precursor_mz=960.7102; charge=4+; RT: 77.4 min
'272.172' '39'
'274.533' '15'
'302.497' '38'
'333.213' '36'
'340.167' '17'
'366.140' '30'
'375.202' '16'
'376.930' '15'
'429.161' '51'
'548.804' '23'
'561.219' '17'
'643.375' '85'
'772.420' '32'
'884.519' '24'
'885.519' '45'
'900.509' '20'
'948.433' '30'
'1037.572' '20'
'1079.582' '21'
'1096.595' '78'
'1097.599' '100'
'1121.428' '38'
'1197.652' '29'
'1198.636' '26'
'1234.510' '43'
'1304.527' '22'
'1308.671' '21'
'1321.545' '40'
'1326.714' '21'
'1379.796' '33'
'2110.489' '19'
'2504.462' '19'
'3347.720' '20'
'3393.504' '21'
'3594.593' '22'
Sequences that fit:
* [Carbamidomethyl]-GSETSHC[Carbamidomethyl]FTGLSPDTDYGVTVFVQTPNLEGPGVSVK (prob. 25%)
* GSETSH[Carbamidomethyl]C[Carbamidomethyl]FTGLSPDTDYGVTVFVQTPNLEGPGVSVK (prob. 5%)
Positional isomers that this scan does not fully resolve.
Labelled peaks, taking the likeliest candidate:
'272.172' '39' (unknown)
'274.533' '15' (unknown)
'302.497' '38' (unknown)
'333.213' '36' (y3)
'340.167' '17' (unknown)
'366.140' '30' (unknown)
'375.202' '16' (internal-FVQ)
'376.930' '15' (unknown)
'429.161' '51' (internal-PDTD)
'548.804' '23' (y11^2+)
'561.219' '17' (b10^2+)
'643.375' '85' (y7)
'772.420' '32' (y8)
'884.519' '24' (unknown)
'885.519' '45' (unknown)
'900.509' '20' (unknown)
'948.433' '30' (unknown)
'1037.572' '20' (unknown)
'1079.582' '21' (y11-17)
'1096.595' '78' (y11)
'1097.599' '100' (y11 M+1)
'1121.428' '38' (b10)
'1197.652' '29' (y12)
'1198.636' '26' (unknown)
'1234.510' '43' (b11)
'1304.527' '22' (unknown)
'1308.671' '21' (y13-17)
'1321.545' '40' (b12)
'1326.714' '21' (unknown)
'1379.796' '33' (unknown)
'2110.489' '19' (unknown)
'2504.462' '19' (unknown)
'3347.720' '20' (unknown)
'3393.504' '21' (unknown)
'3594.593' '22' (b34)

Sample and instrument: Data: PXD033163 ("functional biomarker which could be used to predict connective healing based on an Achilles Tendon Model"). Species of origin: Homo sapiens. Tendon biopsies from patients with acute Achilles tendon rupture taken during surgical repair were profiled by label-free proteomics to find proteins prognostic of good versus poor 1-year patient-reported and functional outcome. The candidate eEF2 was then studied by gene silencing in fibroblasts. Digestion was done with trypsin. Peptides were fragmented with HCD.